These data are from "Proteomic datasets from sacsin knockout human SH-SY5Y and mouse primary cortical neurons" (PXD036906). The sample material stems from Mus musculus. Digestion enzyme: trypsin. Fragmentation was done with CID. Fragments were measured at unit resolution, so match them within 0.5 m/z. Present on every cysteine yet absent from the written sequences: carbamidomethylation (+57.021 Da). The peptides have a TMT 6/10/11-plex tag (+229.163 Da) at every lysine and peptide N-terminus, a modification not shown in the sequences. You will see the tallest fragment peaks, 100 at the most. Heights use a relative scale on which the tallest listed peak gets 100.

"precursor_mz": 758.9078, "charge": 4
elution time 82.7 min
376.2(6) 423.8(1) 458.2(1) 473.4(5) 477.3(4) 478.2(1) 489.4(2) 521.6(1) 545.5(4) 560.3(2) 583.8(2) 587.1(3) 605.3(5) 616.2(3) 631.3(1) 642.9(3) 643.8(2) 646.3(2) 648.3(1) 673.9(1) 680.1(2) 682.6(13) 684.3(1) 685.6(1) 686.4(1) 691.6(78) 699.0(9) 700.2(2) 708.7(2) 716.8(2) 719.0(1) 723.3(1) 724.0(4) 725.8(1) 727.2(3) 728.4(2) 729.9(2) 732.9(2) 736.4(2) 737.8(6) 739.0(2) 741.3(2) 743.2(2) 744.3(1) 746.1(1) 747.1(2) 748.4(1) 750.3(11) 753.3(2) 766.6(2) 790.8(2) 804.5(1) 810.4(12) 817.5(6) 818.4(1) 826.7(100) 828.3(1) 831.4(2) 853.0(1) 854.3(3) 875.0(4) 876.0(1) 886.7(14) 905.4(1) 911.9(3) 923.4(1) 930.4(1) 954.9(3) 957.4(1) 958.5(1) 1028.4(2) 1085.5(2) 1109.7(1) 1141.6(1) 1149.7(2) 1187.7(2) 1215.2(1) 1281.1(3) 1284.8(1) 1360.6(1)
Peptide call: MPPAPSHPVGPVPSAPPPPEQMQTK (prob. 99%)
PTMs: only the fixed ones | Theoretical neutral mass: 3031.6029 Da | Share of listed intensity explained: 62% | Bonds covered: 7 of 24 | Neutral mass: 3031.602 Da
Ion assignments:
376.2	y1
477.3	y2
478.2	y2 iso1
605.3	y3
642.9	y9 2+
682.6	y10-H2O 2+
691.6	y10 2+
699.0	b12 2+
810.4	b6
817.5	b15-H2O 2+
826.7	b15 2+
875.0	b16 2+